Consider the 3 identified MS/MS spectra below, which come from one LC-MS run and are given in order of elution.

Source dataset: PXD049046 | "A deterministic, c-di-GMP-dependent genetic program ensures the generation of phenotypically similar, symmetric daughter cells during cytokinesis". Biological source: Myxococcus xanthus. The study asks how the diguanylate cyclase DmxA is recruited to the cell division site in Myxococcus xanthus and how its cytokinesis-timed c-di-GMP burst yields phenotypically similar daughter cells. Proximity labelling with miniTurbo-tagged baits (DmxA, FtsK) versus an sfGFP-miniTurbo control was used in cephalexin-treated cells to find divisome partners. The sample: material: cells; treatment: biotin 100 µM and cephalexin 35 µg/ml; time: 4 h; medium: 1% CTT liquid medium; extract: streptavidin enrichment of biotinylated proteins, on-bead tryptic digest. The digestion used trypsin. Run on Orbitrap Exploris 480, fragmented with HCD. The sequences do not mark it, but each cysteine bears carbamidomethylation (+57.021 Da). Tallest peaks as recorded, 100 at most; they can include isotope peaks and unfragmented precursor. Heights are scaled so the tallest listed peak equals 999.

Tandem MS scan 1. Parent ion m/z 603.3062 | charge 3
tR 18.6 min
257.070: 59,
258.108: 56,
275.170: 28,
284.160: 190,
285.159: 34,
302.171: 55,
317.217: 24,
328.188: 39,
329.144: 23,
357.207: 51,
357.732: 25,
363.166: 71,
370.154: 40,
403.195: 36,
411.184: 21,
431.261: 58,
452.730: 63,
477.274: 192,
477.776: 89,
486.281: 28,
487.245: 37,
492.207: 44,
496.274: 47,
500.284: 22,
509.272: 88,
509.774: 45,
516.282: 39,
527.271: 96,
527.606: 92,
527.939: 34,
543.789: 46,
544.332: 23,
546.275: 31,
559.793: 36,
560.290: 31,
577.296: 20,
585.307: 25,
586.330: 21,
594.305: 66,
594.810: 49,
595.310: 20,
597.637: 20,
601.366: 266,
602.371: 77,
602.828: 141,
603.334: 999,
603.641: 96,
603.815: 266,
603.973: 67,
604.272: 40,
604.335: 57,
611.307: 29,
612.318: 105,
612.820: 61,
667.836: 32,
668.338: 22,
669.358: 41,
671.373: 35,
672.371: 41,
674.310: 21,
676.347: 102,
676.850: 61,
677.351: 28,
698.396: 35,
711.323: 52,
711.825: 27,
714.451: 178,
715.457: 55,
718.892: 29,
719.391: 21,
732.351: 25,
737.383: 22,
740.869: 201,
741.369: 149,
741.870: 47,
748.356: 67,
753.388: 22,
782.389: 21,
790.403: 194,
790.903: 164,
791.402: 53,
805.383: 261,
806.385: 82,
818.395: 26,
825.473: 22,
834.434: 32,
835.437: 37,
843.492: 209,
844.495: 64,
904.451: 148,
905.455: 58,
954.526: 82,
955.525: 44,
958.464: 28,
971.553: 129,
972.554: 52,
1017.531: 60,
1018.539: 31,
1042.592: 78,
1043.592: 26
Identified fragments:
m/z 740.869: y12^2
m/z 790.403: y13^2
m/z 790.903: y13^2 M+1
m/z 741.369: y12^2 M+1
m/z 612.318: y10^2
m/z 676.347: y11^2
m/z 527.271: y13^3
m/z 527.606: y13^3 M+1
m/z 676.850: y11^2 M+1
m/z 612.820: y10^2 M+1
m/z 791.402: y13^2 M+2
m/z 357.207: y6^2
m/z 741.870: y12^2 M+2
m/z 543.789: y9^2
m/z 328.188: b3
m/z 835.437: b7
m/z 487.245: y8^2
m/z 527.939: y13^3 M+2
m/z 667.836: y11-NH3^2
m/z 677.351: y11^2 M+2
m/z 818.395: b7-NH3
m/z 732.351: y12-NH3^2
m/z 500.284: y4
m/z 668.338: y11-NH3^2 M+1
m/z 597.637: p-NH3^3
Proposed sequence: DIVEQHLMEGRPVER
ID confidence: firm
Another precursor seems to contribute: YAQELGLNVAK, 2+, precursor 603.33. Ions: y3 317.217, b3 363.166, y4 431.261, b4 492.207, y6 601.366, y7 714.451, y8 843.492, y9 971.553, y10 1042.592

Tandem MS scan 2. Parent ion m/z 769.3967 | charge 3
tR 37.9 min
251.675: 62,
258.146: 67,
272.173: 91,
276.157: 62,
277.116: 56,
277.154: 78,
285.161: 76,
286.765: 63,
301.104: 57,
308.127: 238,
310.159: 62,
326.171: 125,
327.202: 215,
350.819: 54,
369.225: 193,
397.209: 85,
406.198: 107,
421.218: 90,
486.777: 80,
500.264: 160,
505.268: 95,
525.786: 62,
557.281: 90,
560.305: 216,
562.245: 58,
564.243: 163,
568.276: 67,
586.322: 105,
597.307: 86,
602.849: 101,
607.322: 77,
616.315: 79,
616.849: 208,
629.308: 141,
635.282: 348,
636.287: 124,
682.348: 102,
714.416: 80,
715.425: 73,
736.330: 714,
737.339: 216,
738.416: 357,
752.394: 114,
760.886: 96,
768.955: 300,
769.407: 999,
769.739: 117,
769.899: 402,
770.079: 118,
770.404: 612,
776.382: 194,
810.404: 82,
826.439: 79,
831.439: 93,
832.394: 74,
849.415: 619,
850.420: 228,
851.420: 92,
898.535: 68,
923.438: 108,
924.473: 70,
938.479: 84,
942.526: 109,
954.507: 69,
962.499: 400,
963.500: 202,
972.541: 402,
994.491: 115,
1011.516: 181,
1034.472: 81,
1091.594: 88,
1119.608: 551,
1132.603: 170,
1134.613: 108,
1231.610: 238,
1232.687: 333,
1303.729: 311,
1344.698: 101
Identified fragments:
m/z 736.330: y6
m/z 849.415: y7
m/z 962.499: y8
m/z 635.282: y5
m/z 1231.610: b12
m/z 850.420: y7 M+1
m/z 737.339: y6 M+1
m/z 963.500: y8 M+1
m/z 1011.516: b10
m/z 1132.603: y10
m/z 564.243: y4
m/z 326.171: internal-PLD
m/z 636.287: y5 M+1
m/z 1344.698: b13
m/z 851.420: y7 M+2
m/z 597.307: b6-H2O
m/z 397.209: internal-PLDA
m/z 832.394: y7-NH3
m/z 258.146: y2-H2O
m/z 276.157: y2
Proposed sequence: VVMPSTPLDAYGLLITACQEK
ID confidence: good

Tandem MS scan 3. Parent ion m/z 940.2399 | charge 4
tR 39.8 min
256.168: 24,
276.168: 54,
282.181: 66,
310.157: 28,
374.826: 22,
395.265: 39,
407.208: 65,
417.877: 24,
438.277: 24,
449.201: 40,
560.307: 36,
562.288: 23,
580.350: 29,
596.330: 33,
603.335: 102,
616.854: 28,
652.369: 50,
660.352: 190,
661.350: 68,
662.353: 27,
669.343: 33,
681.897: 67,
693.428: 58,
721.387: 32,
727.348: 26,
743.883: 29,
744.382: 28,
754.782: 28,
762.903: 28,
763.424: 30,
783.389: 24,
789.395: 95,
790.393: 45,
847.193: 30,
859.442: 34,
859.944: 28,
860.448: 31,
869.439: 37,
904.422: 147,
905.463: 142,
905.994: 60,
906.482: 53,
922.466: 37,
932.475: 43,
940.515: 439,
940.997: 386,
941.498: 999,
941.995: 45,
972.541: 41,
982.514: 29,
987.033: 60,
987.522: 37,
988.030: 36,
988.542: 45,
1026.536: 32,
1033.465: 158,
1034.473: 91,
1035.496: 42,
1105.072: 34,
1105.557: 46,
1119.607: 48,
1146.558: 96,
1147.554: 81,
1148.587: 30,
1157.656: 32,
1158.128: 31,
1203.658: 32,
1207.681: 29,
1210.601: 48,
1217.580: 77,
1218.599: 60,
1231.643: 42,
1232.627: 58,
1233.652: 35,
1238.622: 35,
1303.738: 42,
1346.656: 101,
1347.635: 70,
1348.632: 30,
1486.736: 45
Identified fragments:
m/z 660.352: y6
m/z 1033.465: y9
m/z 904.422: y8
m/z 603.335: y5
m/z 1346.656: y12
m/z 1146.558: y10
m/z 789.395: y7
m/z 1034.473: y9 M+1
m/z 1147.554: y10 M+1
m/z 1217.580: y11
m/z 661.350: y6 M+1
m/z 407.208: y3
m/z 987.033: b18^2
m/z 693.428: b7
m/z 276.168: y2
m/z 790.393: y7 M+1
m/z 580.350: b6
m/z 662.353: y6 M+2
m/z 256.168: b3
Proposed sequence: IAAPQVLKPTDQVYIGDYILNVEALEDEGPVMTR
ID confidence: good